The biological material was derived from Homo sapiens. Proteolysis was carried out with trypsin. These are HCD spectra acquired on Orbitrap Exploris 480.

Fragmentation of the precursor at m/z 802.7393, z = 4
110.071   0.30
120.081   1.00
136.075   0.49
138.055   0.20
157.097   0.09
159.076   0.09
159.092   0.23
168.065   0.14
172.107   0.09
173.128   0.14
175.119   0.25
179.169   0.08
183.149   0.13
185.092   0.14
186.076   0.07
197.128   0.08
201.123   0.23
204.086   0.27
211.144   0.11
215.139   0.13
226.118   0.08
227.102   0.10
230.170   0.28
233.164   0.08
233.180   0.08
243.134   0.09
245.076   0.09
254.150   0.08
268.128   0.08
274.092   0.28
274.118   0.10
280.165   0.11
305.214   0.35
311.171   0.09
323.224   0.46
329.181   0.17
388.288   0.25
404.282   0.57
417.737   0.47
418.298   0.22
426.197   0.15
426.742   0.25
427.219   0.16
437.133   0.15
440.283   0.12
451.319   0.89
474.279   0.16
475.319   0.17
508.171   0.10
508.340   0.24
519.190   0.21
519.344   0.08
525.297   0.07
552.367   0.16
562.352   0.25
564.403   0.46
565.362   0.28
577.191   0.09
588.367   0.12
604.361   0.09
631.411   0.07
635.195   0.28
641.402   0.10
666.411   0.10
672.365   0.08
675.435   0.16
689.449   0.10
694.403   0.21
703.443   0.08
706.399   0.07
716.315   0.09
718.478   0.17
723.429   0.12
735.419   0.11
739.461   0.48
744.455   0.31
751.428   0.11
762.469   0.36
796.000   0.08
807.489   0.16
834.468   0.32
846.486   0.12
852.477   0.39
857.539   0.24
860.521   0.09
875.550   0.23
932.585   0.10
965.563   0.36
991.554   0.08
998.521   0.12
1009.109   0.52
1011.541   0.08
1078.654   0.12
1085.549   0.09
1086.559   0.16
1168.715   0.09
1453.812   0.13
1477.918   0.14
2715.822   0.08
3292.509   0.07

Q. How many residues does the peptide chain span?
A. The peptide has 23 residues.

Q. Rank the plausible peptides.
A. [+304.2071]-VPSYTLILPSLELPVLHVPRN[+0.9840]LK[+304.2071]
Estimated probability: 98%

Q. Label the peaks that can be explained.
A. y1 at 451.319, y2 at 564.403, y5 at 932.585, y7 at 1168.715, y8^2 at 641.402, y10 at 1477.918, y10^2 at 739.461, y11^2 at 796.000, y12^2 at 860.521, y15^2 at 1009.109, b1 at 404.282, b3 at 588.367, b4 at 751.428, b5 at 852.477, b6 at 965.563, b7 at 1078.654, b5-H2O at 834.468, PSLE internal at 427.219, Imm-H at 110.071, Imm-Y at 136.075, intact tag at 305.214

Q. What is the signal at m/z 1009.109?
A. m/z 1009.109 is identified as y15^2, representing the last 15 residues (PSLELPVLHVPRNLK), charge 2+.

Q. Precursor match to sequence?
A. The m/z calculates to 802.7396, so the error is -0.3 ppm.

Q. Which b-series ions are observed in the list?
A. b1, b3, b4, b5, b6 and b7.

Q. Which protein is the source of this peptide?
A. Apolipoprotein B-100 (APOB, P04114), residues 3292 to 3314.